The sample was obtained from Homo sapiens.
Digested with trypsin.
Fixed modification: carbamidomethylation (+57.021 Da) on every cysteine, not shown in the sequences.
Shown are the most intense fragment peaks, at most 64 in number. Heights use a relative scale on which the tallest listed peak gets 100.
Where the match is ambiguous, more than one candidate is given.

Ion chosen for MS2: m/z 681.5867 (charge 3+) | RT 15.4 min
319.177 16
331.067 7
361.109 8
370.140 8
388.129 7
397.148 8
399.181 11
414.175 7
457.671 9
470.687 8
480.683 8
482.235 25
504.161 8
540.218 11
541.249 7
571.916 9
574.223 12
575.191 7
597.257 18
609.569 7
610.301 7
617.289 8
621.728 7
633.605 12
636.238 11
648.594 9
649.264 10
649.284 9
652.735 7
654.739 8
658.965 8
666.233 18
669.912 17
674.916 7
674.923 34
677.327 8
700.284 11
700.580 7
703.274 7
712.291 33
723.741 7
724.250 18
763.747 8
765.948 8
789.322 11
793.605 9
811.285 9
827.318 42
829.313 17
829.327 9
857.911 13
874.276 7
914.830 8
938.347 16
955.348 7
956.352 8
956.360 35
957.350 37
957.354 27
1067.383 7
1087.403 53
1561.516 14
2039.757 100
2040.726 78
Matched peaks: y3 (319.177), b3 (399.181), y4 (482.235), y5 (597.257), b11++ (666.233), y6 (712.291), b12++ (723.741), b7-H2O (811.285), y7 (827.318), b7 (829.313), y8-H2O (938.347), y8 (956.360), y9-H2O (1067.383), b9 (1087.403), b13 (1561.516)
Best match: FNHDGEEEEEDDDYGSR (prob. 0.99)
PTMs: none
Error: -1.3 ppm
Intensity explained: 32%
Bonds covered: 8 of 16
Protein match: Zinc finger CCCH domain-containing protein 14 (ZC3H14, Q6PJT7)
Organism: Homo sapiens
Measured neutral mass: 2041.738 Da